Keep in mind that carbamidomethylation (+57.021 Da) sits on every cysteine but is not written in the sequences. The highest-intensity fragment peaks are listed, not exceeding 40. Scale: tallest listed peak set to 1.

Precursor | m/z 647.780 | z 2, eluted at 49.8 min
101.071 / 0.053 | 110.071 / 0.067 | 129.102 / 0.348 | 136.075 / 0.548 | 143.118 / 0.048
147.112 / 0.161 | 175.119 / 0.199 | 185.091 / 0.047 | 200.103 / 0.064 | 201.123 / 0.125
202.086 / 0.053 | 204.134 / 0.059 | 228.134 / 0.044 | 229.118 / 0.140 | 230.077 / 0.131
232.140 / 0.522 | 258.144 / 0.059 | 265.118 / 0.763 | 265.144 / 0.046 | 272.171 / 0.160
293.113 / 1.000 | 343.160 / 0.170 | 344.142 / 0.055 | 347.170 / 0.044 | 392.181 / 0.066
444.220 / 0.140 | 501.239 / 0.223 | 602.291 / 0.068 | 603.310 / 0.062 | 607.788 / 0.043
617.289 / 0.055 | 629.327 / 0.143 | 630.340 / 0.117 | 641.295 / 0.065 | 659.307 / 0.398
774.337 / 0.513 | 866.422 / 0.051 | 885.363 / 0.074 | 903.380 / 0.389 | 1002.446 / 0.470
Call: YEVEDGTGPN[Deamidated]GR (high, 99%)
Modifications: deamidation on N10; Calculated mass: 1293.5473 Da; Cleavages seen: 10 of 11; Protein match: Laminin subunit alpha-3 (Lama3, Q61789); Location: 728-739; Neutral mass: 1293.545 Da; Order not fixed by the main ion series: Y1-E2
Peak labels:
- imm Y, 136.075
- y1, 175.119
- internal-EV-CO, 201.123
- internal-EV, 229.118
- y2, 232.140
- a2, 265.118
- b2, 293.113
- internal-VED, 344.142
- y3, 347.170
- b3, 392.181
- y4, 444.220
- y5, 501.239
- y6, 602.291
- y7-H2O, 641.295
- y7, 659.307
- y8, 774.337
- y9-H2O, 885.363
- y9, 903.380
- y10, 1002.446

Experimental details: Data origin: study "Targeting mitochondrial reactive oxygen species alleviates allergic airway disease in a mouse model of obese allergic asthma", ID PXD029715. The study covers Bos taurus and Mus musculus. Sample details: material: lung tissue; extract: DCP-Bio1 pull-down of cysteine-sulfenylated proteins. The peptides come from proteins digested with trypsin. Acquisition instrument: Q Exactive Plus.